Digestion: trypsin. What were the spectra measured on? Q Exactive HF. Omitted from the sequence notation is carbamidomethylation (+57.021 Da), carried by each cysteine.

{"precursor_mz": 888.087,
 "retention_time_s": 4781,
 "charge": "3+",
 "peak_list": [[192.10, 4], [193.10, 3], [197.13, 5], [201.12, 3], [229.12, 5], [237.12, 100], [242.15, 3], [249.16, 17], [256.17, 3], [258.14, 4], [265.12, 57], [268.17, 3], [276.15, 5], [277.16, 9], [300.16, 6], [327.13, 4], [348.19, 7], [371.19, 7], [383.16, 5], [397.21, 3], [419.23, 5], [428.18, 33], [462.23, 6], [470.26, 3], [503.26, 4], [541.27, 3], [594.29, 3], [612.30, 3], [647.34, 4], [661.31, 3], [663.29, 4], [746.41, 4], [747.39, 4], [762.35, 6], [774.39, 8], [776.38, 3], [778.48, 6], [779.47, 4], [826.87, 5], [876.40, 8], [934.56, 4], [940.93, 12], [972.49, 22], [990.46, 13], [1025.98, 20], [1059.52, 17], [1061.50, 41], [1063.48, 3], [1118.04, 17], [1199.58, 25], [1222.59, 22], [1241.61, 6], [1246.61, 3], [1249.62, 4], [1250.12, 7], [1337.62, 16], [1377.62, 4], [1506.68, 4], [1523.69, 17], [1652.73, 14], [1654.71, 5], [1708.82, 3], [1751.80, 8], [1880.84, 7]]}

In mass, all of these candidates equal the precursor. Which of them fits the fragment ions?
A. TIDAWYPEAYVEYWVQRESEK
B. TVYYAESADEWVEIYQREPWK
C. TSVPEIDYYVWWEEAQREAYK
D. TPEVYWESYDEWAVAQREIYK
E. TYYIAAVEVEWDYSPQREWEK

Best fit: E

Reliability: 0.99
Peak identities: 201.12 internal-VE-CO | 229.12 internal-VE | 237.12 a_2 | 242.15 internal-AAV | 249.16 internal-YI-CO | 256.17 internal-IAA | 258.14 y_2-H2O | 265.12 b_2 | 276.15 y_2 | 277.16 internal-YI | 300.16 internal-AVE | 327.13 internal-YY | 348.19 internal-YIA | 371.19 internal-AAVE | 419.23 internal-YIAA | 428.18 b_3 | 462.23 y_3 | 541.27 b_4 | 594.29 b_5-H2O | 612.30 b_5 | 747.39 y_5 | 762.35 y_11++ | 826.87 y_12++ | 876.40 y_13++ | 940.93 y_14++ | 972.49 y_7 | 990.46 y_15++ | 1025.98 y_16++ | 1059.52 y_8 | 1061.50 y_17++ | 1118.04 y_18++ | 1199.58 y_19++ | 1222.59 y_9 | 1337.62 y_10 | 1523.69 y_11 | 1652.73 y_12 | 1751.80 y_13 | 1880.84 y_14